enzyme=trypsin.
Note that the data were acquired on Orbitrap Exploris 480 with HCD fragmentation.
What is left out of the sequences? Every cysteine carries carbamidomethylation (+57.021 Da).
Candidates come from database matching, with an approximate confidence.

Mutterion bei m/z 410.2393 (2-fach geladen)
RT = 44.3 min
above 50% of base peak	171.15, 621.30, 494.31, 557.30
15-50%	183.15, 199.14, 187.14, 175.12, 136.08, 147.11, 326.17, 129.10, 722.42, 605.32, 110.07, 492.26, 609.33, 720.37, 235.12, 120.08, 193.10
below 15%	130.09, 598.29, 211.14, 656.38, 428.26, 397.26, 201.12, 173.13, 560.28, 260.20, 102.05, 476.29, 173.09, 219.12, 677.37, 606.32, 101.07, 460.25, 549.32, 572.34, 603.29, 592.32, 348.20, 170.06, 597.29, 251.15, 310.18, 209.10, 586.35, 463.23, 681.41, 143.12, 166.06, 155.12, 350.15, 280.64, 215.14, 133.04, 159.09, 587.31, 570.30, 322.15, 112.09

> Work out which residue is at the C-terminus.
Lysine, K.

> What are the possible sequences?
1. PLDPHLK: near certain

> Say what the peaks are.
m/z 110.07: imm(H)
m/z 129.10: y1-H2O
m/z 130.09: y1-NH3
m/z 147.11: y1
m/z 183.15: a2
m/z 211.14: b2
m/z 260.20: y2
m/z 280.64: b5(2+)
m/z 326.17: b3
m/z 348.20: PHL internal
m/z 350.15: DPH internal
m/z 397.26: y3
m/z 463.23: LDPH internal
m/z 494.31: y4
m/z 560.28: b5
m/z 609.33: y5
m/z 722.42: y6

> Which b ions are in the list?
b2, b3 and b5.

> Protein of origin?
Sulfate adenylyltransferase subunit 2 (cysD, Q1MJV3, Rhizobium johnstonii), residues 19 to 25 (shared; other genes: 1).